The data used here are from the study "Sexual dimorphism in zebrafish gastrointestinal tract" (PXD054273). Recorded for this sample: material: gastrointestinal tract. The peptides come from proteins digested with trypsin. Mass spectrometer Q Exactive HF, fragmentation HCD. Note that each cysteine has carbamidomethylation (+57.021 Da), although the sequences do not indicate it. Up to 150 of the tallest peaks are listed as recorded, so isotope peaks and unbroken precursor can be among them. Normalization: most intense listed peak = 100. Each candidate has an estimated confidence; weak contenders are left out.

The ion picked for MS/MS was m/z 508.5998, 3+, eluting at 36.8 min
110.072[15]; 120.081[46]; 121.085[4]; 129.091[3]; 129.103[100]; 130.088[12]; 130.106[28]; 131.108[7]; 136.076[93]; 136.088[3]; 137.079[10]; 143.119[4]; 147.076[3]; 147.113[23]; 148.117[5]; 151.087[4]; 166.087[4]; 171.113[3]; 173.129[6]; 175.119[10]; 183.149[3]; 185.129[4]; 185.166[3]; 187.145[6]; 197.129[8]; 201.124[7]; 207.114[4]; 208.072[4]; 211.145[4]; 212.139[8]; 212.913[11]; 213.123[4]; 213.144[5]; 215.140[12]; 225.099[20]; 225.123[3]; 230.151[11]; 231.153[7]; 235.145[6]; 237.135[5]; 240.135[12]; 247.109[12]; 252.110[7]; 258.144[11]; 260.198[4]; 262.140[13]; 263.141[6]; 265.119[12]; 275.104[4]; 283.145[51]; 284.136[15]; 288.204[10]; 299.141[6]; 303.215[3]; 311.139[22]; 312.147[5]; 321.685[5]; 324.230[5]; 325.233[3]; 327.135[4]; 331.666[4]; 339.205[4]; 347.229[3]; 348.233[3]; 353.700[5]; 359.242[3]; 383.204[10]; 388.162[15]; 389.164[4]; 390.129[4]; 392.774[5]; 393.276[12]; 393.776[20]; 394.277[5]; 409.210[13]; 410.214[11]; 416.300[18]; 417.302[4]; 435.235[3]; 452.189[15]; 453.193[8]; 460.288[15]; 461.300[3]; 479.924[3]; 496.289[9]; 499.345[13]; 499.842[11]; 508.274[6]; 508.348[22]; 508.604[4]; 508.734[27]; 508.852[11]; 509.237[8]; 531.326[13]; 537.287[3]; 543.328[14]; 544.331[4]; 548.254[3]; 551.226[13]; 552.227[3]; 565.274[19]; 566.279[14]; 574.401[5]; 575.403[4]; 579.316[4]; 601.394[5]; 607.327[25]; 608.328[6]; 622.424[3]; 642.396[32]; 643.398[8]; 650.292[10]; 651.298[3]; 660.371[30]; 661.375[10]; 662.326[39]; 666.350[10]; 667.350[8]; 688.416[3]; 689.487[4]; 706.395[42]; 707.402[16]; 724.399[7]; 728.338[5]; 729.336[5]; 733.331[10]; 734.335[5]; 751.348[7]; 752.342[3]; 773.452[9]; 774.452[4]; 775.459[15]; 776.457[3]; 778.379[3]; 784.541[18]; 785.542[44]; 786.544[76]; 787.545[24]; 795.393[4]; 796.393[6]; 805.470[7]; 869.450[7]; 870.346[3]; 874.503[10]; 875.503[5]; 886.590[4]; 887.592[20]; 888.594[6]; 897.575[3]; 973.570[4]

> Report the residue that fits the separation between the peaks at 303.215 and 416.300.
Here the gap is 113.085, a match for leucine or isoleucine (L/I) with its residue mass of 113.084.

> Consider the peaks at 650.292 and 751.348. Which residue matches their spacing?
The gap equals 101.056 and corresponds to threonine (T), which has a residue mass of 101.048.

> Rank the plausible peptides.
SHYYVTIEDLRK
Probability: 99%
Lower-ranked matches: none close

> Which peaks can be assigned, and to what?
Imm-H: 110.072
y1-H2O: 129.103
y1-NH3: 130.088
y1-H2O isotope: 130.106
Imm-Y: 136.076
Imm-Y isotope: 137.079
y1: 147.113
y1 isotope: 148.117
b2: 225.099
y2: 303.215
y5-H2O++: 321.685
b3: 388.162
b3 isotope: 389.164
y3: 416.300
y3 isotope: 417.302
parent+++: 508.604
y4: 531.326
b4: 551.226
b4 isotope: 552.227
b5: 650.292
b5 isotope: 651.298
y5: 660.371
y5 isotope: 661.375
b6-H2O: 733.331
b6-H2O isotope: 734.335
b6: 751.348
y6: 773.452
y6 isotope: 774.452
y7: 874.503
y7 isotope: 875.503
y8: 973.570